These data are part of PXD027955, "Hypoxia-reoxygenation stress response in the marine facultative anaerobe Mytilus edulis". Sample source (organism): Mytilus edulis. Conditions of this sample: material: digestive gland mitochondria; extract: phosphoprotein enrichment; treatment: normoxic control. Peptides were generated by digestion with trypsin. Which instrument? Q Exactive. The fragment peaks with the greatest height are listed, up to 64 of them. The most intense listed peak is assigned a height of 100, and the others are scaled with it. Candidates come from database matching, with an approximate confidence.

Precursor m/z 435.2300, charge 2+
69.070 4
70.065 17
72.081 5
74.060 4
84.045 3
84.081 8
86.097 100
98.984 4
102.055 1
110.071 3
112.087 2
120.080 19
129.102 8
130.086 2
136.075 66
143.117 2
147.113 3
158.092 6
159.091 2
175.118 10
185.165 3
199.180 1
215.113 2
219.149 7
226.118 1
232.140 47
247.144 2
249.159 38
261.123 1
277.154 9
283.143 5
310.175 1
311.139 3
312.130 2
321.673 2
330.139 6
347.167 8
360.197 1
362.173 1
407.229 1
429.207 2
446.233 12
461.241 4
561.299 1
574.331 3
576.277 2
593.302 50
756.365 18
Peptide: IYFVDGR
Posterior probability: 99%
Formula: C41H60N10O11
Calculated monoisotopic mass: 868.4443 Da
Error: +1.3 ppm
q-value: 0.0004
Observed mass: 868.445 Da
Order not shown by the fragments: none
Peak assignments:
72.081 → immonium V
86.097 → immonium L/I
112.087 → immonium R-NH3
120.080 → immonium F
136.075 → immonium Y
158.092 → y1-NH3
175.118 → y1
215.113 → y2-NH3
219.149 → internal FV-CO
232.140 → y2
247.144 → internal FV
249.159 → a2
277.154 → b2
283.143 → internal YF-CO
311.139 → internal YF
330.139 → y3-NH3
347.167 → y3
429.207 → y4-NH3
446.233 → y4
576.277 → y5-NH3
593.302 → y5
756.365 → y6